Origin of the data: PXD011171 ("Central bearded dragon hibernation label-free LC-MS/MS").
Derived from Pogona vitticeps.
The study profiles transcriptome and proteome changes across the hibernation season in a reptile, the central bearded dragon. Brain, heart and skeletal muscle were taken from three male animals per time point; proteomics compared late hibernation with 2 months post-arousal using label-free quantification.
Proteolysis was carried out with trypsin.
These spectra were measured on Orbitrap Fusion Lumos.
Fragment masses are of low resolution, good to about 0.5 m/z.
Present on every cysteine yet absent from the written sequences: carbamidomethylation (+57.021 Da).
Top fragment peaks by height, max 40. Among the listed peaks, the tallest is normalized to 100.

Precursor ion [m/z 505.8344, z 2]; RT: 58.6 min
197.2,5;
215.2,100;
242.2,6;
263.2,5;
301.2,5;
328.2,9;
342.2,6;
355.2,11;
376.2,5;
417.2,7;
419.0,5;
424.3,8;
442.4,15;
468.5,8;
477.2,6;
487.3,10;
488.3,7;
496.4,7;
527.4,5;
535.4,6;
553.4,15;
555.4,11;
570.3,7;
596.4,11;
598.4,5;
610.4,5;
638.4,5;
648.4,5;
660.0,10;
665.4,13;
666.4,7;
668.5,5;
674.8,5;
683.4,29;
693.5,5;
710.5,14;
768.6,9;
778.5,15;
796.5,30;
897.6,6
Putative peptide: LSKIIQLPV [firm]
Mods: none; Share of listed intensity explained: 57%; Bonds covered: 5 of 8; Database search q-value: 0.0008; Source protein: Oligomycin sensitivity conferral protein (ATP5PO, A0ABM5FXS5); Residues: 203-211; Taxon: Pogona vitticeps; Neutral mass: 1009.654 Da; Order not shown by the fragments: S2-I4, P8-V9
Fragment assignments: 215.2 y(2), 301.2 a(3), 328.2 y(3), 424.3 b(4)-18, 442.4 b(4), 527.4 a(5), 555.4 b(5), 665.4 b(6)-18 or y(6)-17, 683.4 b(6), 768.6 a(7), 778.5 b(7)-18, 796.5 b(7), 897.6 y(8)